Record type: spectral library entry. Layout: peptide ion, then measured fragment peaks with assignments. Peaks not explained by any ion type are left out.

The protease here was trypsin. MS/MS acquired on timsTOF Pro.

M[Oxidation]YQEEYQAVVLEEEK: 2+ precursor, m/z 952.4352
439.167/0.072 b3
534.238/0.094 y4
550.195/0.061 b4-H2O
568.205/0.075 b4
647.319/0.362 y5
697.251/0.071 b5
746.395/0.266 y6
788.372/0.071 y13-H2O²⁺
845.452/0.080 y7
916.491/0.065 y8
943.920/0.093 precursor-NH3²⁺
1044.550/0.068 y9
1903.860/1.000 precursor
Conf.: high